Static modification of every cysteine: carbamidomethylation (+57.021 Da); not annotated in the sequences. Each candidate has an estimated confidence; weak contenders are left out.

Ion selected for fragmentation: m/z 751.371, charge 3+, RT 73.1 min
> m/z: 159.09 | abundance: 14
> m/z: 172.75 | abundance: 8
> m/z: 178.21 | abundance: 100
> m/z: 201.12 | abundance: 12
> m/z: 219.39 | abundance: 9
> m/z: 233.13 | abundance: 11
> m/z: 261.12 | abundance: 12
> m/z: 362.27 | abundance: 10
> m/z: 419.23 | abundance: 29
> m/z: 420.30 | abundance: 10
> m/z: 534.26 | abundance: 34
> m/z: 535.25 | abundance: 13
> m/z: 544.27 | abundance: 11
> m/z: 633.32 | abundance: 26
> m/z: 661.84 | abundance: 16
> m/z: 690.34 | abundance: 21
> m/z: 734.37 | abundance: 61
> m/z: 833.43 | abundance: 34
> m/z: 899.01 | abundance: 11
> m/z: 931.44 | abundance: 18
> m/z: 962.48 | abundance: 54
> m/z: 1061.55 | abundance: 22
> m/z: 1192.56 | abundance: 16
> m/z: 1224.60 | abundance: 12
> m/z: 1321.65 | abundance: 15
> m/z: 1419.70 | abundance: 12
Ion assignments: 419.23 y4; 534.26 y5; 633.32 y6; 734.37 y7; 833.43 y8; 962.48 y9; 1061.55 y10; 1224.60 y11; 1321.65 y12; 690.34 b4; 931.44 b7; 201.12 internal VT; 233.13 internal PY-CO; 261.12 internal PY; 159.09 imm(W)
Suggested sequence: K(gg)NWFGPSPYVEVTVDGQSK
P(correct): 0.99
Alternative assignments: none
Mods: a diglycine remnant of ubiquitin on K1 | Cleavages seen: 10 of 18 | Organism: Homo sapiens | Observed mass: 2251.091 Da

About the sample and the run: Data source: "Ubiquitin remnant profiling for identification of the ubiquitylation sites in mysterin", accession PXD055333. Origin (species): Homo sapiens. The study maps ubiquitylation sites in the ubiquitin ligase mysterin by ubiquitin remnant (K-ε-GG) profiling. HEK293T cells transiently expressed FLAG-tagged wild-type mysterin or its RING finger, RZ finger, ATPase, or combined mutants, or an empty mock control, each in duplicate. The sample: strain: HEK293T; material: cells; extract: K-ε-GG ubiquitin remnant peptide enrichment. Protease used: trypsin. How were the spectra acquired? On Orbitrap Fusion Lumos, using HCD.